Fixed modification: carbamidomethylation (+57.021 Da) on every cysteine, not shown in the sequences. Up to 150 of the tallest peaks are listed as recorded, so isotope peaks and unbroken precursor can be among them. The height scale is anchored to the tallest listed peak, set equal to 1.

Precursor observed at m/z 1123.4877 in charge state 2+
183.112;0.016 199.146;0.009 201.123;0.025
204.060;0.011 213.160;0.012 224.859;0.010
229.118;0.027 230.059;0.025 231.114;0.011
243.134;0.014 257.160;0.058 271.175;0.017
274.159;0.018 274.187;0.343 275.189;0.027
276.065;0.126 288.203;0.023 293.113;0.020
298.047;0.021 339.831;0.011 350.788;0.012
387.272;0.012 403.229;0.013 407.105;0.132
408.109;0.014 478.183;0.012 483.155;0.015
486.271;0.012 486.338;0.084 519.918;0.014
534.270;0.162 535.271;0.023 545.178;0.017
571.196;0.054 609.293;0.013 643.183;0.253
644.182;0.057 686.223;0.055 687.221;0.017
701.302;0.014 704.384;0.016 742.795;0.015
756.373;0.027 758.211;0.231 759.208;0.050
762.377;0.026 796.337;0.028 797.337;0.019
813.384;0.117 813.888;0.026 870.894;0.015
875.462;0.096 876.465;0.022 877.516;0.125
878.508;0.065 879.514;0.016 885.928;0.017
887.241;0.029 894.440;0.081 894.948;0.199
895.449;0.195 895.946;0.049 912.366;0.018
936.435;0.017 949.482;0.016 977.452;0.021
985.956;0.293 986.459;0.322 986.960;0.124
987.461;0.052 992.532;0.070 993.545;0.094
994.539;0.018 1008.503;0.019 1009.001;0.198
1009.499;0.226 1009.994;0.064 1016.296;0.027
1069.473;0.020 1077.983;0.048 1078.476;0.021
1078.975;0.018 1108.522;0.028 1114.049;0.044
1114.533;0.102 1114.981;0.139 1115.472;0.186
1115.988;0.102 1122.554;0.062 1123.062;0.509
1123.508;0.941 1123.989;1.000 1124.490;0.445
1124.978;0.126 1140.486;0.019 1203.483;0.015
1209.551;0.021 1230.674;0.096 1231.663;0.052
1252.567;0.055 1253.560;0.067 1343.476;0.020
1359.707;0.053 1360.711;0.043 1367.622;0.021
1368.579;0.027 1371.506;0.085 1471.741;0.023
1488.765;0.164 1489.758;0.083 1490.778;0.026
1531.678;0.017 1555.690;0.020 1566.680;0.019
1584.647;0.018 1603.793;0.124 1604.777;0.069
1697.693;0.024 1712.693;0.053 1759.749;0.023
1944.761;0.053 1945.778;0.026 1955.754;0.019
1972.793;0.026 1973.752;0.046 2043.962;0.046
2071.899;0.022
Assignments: 274.187 [y(2)]; 403.229 [y(3)]; 534.270 [y(4)]; 762.377 [y(6)]; 875.462 [y(7)]; 1230.674 [y(10)]; 1359.707 [y(11)]; 1488.765 [y(12)]; 1603.793 [y(13)]; 870.894 [y(14)^2]; 985.956 [y(16)^2]; 276.065 [b(2)]; 407.105 [b(3)]; 643.183 [b(5)]; 758.211 [b(6)]; 887.241 [b(7)]; 1016.296 [b(8)]; 1371.506 [b(11)]; 1712.693 [b(14)]; 1972.793 [b(16)]; 257.160 [y(2)-17]; 1471.741 [y(12)-17]; 977.452 [y(16)-17^2]; 1114.981 [parent-17^2]; 201.123 [internal VE-28]; 213.160 [internal LV]; 229.118 [internal VE]; 231.114 [internal MV]; 243.134 [internal EL]; 483.155 [internal DMVD(+21.98)]; 275.189 [y(2) iso1]; 408.109 [b(3) iso1]; 535.271 [y(4) iso1]; 644.182 [b(5) iso1]; 759.208 [b(6) iso1]; 876.465 [y(7) iso1]; 986.459 [y(16)^2 iso1]; 986.960 [y(16)^2 iso2]; 987.461 [y(16)^2 iso3]; 1360.711 [y(11) iso1]; 1489.758 [y(12) iso1]
Matches:
1. CDMVDDEELLELVEMEVR with a sodium ion in place of a proton (+21.982 Da); the site is not settled (very likely)

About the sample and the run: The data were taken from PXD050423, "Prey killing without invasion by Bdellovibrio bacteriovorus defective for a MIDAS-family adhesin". Conditions of this sample: organism: Escherichia coli prey with Bdellovibrio bacteriovorus predator; strain: B. bacteriovorus HD100 Δbd0875 on E. coli S17-1; material: empty bdelloplasts enriched by Percoll gradient; genotype: predator deletion of bd0875 (MIDAS adhesin). enzyme=trypsin. Setup: Q Exactive, HCD.